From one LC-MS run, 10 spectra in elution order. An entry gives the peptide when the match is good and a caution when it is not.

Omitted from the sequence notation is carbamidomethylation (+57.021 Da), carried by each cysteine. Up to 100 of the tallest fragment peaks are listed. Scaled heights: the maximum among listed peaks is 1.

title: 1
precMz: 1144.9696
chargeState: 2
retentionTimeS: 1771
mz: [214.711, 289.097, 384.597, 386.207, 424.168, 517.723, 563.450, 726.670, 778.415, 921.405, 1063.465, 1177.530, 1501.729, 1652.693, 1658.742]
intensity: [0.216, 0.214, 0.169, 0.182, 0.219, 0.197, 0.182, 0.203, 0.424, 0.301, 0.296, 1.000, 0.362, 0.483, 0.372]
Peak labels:
y8 921.41
y10 +AA 1063.47
y11 +N 1177.53
y15 1652.69
b3 +CAG 289.10
y3-18 386.21
Candidate peptides:
- CAGYNADCTVNAAGTACQEQK - 90%
Backbone bonds with an ion: 5 of 20
Measured neutral mass: 2287.925 Da

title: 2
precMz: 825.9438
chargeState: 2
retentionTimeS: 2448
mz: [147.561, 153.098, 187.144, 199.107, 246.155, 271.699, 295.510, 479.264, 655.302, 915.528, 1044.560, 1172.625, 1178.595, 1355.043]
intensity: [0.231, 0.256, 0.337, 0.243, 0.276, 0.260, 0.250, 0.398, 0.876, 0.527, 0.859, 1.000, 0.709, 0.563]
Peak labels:
y2 +AR 246.16
y9 915.53
y10 +E 1044.56
y11 +Q 1172.63
b4 479.26
Candidate peptides:
- VLEHQEATAIIAEAR - 90%
Backbone bonds with an ion: 4 of 14
Measured neutral mass: 1649.873 Da

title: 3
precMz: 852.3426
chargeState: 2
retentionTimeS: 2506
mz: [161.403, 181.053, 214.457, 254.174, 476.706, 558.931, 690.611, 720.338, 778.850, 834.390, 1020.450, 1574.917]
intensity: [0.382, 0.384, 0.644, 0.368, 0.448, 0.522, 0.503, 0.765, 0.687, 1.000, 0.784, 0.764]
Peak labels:
y7 720.34
y8 +N 834.39
y9 +W 1020.45
Candidate peptides:
- STGDCYWNGAACVDK - 60%
Measured neutral mass: 1702.671 Da

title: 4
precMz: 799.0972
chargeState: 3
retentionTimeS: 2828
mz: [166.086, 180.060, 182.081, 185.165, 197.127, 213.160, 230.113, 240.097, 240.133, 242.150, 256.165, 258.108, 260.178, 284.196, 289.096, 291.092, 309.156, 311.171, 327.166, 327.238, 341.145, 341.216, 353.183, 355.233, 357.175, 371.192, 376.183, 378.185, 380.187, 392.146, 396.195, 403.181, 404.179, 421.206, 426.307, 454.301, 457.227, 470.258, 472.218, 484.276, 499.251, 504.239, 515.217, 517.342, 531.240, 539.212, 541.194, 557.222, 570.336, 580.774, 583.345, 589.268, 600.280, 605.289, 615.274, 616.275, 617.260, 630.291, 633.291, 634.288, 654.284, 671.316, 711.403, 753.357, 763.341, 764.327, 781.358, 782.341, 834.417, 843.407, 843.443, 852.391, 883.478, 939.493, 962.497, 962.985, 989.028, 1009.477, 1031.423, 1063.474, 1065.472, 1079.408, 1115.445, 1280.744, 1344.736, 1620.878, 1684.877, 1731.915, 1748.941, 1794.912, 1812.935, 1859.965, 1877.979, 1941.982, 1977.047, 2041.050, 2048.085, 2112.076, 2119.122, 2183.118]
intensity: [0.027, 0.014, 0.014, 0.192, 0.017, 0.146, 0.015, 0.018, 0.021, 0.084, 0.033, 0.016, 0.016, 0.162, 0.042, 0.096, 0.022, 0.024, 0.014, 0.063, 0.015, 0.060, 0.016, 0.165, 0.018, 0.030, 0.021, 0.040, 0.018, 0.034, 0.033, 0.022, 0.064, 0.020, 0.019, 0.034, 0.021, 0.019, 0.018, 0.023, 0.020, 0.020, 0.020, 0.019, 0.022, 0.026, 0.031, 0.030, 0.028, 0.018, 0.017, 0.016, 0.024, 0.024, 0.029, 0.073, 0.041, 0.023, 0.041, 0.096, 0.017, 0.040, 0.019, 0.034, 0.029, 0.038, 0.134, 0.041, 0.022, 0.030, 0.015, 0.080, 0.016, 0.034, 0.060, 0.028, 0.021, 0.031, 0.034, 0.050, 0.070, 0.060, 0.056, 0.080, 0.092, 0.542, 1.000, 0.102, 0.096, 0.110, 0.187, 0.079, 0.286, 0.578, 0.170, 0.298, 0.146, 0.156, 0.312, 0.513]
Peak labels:
y5 570.34
y12 1344.74
y15 +PQD 1684.88
y16 +Q 1812.94
y17 +E 1941.98
y18 +V 2041.05
y19 +A 2112.08
y20 +A 2183.12
b2 +VI 213.16
b3 +A 284.20
b4 +A 355.23
b5 +V 454.30
b6 +E 583.35
b7 +Q 711.40
y8-17 883.48
y12-64 1280.74
y15-64 1620.88
y16-64 1748.94
y16-18 1794.91
y17-64 1877.98
y17-17(2+) 962.99
y18-64 1977.05
y19-64 2048.09
y20-64 2119.12
a2 185.17
a4 327.24
a5 426.31
internal EQ-28 230.11
internal EQ-18 240.10
internal AAV 242.15
internal IAA 256.17
internal EQ 258.11
internal PQD 341.15
internal VEQ 357.18
internal AAVE 371.19
Candidate peptides:
- VIAAVEQPQDVM(ox)VVSSRPIGQR - 90%
Backbone bonds with an ion: 8 of 21
Protein: Small ribosomal subunit protein uS2 (GSPATT00020499001, A0DUX0)
Measured neutral mass: 2394.270 Da

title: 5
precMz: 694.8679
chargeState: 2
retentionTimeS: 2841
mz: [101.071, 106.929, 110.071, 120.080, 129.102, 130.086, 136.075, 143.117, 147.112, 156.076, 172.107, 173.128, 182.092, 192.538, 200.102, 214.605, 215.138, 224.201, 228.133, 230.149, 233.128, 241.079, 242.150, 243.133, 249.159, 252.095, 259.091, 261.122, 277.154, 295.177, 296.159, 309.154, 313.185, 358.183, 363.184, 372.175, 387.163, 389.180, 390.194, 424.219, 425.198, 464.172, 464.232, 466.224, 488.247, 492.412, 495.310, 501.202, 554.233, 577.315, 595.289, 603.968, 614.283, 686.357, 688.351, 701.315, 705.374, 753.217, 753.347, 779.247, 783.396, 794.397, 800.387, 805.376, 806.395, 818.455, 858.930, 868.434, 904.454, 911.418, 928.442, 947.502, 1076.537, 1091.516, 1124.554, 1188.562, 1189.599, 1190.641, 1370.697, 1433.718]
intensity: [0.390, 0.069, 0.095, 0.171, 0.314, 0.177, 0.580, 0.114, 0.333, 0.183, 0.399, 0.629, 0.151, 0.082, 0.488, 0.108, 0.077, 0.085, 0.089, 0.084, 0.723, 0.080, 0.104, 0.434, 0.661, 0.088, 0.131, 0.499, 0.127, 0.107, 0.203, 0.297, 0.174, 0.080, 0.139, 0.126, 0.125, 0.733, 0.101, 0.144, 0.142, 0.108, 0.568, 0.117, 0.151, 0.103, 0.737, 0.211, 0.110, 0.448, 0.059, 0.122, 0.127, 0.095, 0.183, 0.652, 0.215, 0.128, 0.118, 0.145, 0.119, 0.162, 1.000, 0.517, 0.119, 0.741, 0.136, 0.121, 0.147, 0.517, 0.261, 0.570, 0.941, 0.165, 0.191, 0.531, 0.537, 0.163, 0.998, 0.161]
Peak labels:
y1 +K 147.11
y3 +DT 363.18
y4 +T 464.23
y5 +I 577.32
y6 +Q 705.37
y7 +L 818.46
y8 +E 947.50
y9 +E 1076.54
b2 +QA 200.10
b3 +L 313.19
y1-18 129.10
y1-17 130.09
y2-18 230.15
y6-17 688.35
b2-18 182.09
b3-18 295.18
b3-17 296.16
b4-18 424.22
b4-17 425.20
b7-18 794.40
a1 101.07
a2 172.11
internal LEE 372.18
Candidate peptides:
- QALEELQITDTK - 99%
Backbone bonds with an ion: 9 of 11
Measured neutral mass: 1387.721 Da

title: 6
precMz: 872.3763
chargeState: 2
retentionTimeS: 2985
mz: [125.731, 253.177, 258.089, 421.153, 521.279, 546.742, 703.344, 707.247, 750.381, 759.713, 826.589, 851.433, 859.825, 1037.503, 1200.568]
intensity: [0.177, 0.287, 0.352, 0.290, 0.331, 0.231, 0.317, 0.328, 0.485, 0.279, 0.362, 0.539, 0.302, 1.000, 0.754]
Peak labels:
y4 521.28
y7 +GTA 750.38
y8 +T 851.43
y9 +W 1037.50
y10 +Y 1200.57
b6 707.25
internal PC 258.09
internal PCY 421.15
Candidate peptides:
- NGDPCYWTGTACITK - 90%
Backbone bonds with an ion: 5 of 14
Measured neutral mass: 1742.738 Da

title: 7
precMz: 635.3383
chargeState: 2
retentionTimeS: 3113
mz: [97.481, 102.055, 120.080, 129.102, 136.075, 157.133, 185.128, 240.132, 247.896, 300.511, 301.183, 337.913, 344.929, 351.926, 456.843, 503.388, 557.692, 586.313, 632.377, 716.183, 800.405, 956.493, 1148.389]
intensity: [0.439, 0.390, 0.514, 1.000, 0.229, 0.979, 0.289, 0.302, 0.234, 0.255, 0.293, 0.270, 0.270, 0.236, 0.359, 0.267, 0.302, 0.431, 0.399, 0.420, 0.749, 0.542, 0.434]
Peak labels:
y3 +GPK 301.18
y6 +GDI 586.31
y8 +DV 800.41
y10 +GV 956.49
b2 +AL 185.13
y1-18 129.10
a2 157.13
Imm-E 102.06
Candidate peptides:
- ALEGVDVGDIGPK - 90%
Backbone bonds with an ion: 5 of 12
Protein: Acyl-coenzyme A oxidase (GSPATT00034456001, A0C2G1)
Measured neutral mass: 1268.662 Da

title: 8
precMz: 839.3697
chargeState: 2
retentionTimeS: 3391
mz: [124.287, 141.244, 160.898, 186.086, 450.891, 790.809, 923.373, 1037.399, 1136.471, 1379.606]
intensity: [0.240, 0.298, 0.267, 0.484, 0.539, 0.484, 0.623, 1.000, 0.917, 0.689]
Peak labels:
y6 923.37
y7 +N 1037.40
y8 +V 1136.47
b2 +AN 186.09
Candidate peptides:
- ANLNEVNYYDFCR - 90%
Backbone bonds with an ion: 4 of 12
Measured neutral mass: 1676.725 Da

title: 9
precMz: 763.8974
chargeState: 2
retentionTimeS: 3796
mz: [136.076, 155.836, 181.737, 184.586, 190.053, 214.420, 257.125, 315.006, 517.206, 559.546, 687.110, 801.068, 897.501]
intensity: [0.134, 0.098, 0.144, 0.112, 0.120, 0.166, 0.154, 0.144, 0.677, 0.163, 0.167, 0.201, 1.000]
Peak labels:
y8 897.50
b1 +(ac)-M(ox) 190.05
b4 +QQA 517.21
internal QQ 257.13
Candidate peptides:
- (ac)-M(ox)QQAIPNITPEVK - 90%
Backbone bonds with an ion: 3 of 12
Measured neutral mass: 1525.780 Da

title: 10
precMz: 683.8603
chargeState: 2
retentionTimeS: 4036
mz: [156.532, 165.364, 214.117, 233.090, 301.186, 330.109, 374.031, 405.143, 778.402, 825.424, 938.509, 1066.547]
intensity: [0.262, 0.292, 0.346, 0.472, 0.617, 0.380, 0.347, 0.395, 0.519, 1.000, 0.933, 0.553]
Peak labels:
y6 825.42
y7 +I 938.51
y8 +Q 1066.55
b2 +VN 214.12
Candidate peptides:
- VNSQINFLEFR - 90%
Backbone bonds with an ion: 4 of 10
Protein: PiggyBac transposable element-derived protein domain-containing protein (GSPATT00013493001, A0D4S9)
Measured neutral mass: 1365.706 Da

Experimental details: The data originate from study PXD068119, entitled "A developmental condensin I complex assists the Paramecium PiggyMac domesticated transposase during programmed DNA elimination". Source species: Paramecium tetraurelia. Proteolysis was carried out with trypsin. The instrument used was timsTOF Pro 2.